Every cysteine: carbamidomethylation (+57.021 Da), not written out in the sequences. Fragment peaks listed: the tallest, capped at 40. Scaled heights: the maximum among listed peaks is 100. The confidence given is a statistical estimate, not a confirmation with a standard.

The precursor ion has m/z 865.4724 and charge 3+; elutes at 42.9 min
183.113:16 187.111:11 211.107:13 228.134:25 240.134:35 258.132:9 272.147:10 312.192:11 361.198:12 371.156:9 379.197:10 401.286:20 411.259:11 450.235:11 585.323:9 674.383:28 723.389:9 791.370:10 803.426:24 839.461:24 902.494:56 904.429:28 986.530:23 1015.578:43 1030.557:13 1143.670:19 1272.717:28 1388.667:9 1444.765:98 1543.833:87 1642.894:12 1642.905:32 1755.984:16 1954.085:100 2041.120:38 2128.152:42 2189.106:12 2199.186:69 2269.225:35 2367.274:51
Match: LNPAASSPTLVVGDEKIVESADIIR, probability 0.99
Mods: none; Molecular formula: C113H192N30O39; Mass error: -0.4 ppm; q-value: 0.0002; Measured neutral mass: 2593.395 Da; Order not fixed by the main ion series: L1-N2, P3-A4, P8-T9, G13-D14, S20-D22, I23-R25
What each peak is:
1954.085,y18
1444.765,y13
1543.833,y14
2199.186,y21
902.494,y8
2367.274,y23
1015.578,y9
2128.152,y20
2041.120,y19
240.134,int PAA
1642.905,y15
674.383,y6
1272.717,y11
228.134,b2
803.426,y7
401.286,y3
1143.670,y10
1755.984,y16
211.107,b2-NH3
411.259,int PTLV
450.235,b5-NH3
312.192,int PTL
379.197,b4-NH3

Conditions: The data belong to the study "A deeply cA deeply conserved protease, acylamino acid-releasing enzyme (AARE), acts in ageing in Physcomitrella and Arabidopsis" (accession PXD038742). Sample details: organism: Physcomitrella patens. The digestion used trypsin. MS instrument: Q Exactive.